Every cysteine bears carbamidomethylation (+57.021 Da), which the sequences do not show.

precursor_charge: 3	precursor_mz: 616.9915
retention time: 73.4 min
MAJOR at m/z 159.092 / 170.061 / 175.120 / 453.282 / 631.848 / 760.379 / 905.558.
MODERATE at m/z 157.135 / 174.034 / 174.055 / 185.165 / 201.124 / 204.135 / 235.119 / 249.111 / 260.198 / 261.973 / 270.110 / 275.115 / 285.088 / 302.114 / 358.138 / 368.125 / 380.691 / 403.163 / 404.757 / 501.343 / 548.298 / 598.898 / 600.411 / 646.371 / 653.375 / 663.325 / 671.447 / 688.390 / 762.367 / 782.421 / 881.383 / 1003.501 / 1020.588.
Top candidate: WDTALGGQDPHAVGLALK
Assignment confidence: 0.99
Mods: none
Elemental formula: C83H129N23O25
Calculated monoisotopic mass: 1847.9530 Da
Share of listed intensity explained: 41%
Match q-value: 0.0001
Species: Chlamydomonas reinhardtii
Order not shown by the fragments: W1-D2, G6-Q8, G14-A16, L17-K18
Ions assigned: 260.198 [y2 +LK], 501.343 [y5 +GLA], 600.411 [y6 +V], 671.447 [y7 +A], 404.757 [y8²⁺ +H], 905.558 [y9 +P], 453.282 [y9²⁺], 1020.588 [y10 +D], 631.848 [y13²⁺ +GGQ], 688.390 [y14²⁺ +L], 302.114 [b2 +WD], 403.163 [b3 +T], 358.138 [internal-GGQD], 159.092 [Imm-W]

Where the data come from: The sample derives from Chlamydomonas reinhardtii. Mildly lysed cells crosslinked with DMTMM, thylakoids purified and separated by BN-PAGE; LHL4 bands excised, re-crosslinked, in-gel digested; 180 min LC gradient, Orbitrap Exploris 480, stepped HCD, charge 3-8. The protease here was trypsin. The measurements were made on Orbitrap Exploris 480.